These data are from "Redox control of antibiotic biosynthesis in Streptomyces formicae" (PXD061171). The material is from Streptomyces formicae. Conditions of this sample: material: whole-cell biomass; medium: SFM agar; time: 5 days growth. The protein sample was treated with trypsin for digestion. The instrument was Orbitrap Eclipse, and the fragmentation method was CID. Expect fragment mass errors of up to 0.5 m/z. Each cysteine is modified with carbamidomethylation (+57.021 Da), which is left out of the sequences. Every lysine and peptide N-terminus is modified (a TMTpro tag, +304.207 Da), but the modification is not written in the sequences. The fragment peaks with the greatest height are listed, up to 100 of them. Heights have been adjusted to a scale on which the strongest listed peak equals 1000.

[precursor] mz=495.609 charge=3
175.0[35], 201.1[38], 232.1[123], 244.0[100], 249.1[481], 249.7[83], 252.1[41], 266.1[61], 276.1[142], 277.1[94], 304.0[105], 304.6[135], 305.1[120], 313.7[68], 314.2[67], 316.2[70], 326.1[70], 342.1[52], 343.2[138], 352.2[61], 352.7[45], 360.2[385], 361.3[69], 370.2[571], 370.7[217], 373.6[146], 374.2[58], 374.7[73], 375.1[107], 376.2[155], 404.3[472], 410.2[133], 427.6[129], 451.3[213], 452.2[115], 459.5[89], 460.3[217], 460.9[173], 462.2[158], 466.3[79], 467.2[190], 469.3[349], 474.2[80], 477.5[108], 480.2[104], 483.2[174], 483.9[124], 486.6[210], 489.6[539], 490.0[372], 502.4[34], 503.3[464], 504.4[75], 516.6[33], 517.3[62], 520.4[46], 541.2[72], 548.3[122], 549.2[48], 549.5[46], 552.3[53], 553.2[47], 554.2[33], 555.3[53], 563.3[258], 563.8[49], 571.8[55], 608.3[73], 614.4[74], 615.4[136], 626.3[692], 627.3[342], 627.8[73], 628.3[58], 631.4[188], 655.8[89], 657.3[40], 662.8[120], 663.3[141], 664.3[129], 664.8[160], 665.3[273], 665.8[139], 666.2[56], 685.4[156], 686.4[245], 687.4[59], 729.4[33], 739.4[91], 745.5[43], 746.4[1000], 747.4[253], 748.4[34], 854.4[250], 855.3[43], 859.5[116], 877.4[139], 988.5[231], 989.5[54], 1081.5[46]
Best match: VVQDLEHQGR 99%
Modified residues: only the fixed ones; Chemical formula: C57[13C]7H106N18[15N]2O20; Backbone bonds with an ion: 9 of 9; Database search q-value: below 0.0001; Protein match: Transcriptional regulator, MarR family (KY5_7058c, A0A291QKN8); Residues: 48-57; Species: Streptomyces formicae; Observed mass: 1483.805 Da
Annotated peaks:
175.0 y1
232.1 y2
360.2 y3
249.1 y4++
626.3 y5
313.7 y5++
739.4 y6
370.2 y6++
854.4 y7
427.6 y7++
1081.5 y9
541.2 y9++
404.3 b1
503.3 b2
631.4 b3
746.4 b4
859.5 b5
988.5 b6
563.3 b7++
655.8 b9++
342.1 y3-H2O
343.2 y3-NH3
480.2 y4-NH3
608.3 y5-H2O
614.4 b3-NH3
729.4 b4-NH3
376.2 a1
489.6 prec-H2O+++
361.3 y3 iso1
504.4 b2 iso1
747.4 b4 iso1
855.3 y7 iso1
989.5 b6 iso1